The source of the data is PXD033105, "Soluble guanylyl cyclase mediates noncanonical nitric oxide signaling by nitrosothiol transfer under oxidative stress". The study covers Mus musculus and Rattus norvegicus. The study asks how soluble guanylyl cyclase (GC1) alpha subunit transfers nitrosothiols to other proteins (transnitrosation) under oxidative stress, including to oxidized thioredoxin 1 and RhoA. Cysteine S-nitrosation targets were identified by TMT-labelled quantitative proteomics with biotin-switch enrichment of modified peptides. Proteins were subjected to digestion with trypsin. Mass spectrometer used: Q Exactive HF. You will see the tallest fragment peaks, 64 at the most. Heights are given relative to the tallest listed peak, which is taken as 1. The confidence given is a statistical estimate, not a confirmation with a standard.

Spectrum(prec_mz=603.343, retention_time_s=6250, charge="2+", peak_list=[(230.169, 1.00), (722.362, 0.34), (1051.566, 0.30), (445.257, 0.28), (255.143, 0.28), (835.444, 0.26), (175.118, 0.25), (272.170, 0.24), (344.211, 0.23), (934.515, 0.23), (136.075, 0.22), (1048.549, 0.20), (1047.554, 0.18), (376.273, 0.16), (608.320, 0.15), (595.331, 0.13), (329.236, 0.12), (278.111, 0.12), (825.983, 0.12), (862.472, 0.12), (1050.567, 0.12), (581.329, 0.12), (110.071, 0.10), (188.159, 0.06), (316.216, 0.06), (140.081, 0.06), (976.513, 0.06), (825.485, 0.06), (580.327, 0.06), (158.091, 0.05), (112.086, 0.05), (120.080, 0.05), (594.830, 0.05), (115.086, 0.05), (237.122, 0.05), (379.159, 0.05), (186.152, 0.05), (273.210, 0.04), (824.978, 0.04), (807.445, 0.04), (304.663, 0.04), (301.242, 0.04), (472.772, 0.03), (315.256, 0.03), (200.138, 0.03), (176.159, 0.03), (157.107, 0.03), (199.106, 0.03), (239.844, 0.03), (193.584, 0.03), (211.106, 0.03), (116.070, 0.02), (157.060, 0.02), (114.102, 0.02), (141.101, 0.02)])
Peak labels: 175.118 y1 +R; 272.170 y2 +P; 862.472 y7; 344.211 b1 +(tmt)-N; 445.257 b2 +T; 608.320 b3 +Y; 722.362 b4 +N; 835.444 b5 +L; 934.515 b6 +V; 157.107 y1-H2O; 158.091 y1-NH3; 255.143 y2-NH3; 316.216 a1; 580.327 a3; 807.445 a5; 594.830 p-NH3++; 278.111 int. YN; 379.159 int. TYN; 112.086 imm R-NH3; 136.075 imm Y; 230.169 whole tag
Proposed sequence: (tmt)-NTYNLVPR
Match confidence: confident
Modified residues: a TMT 6/10/11-plex tag on the N-terminus | Bonds covered: 7 of 7 | Residues the ladder does not order: none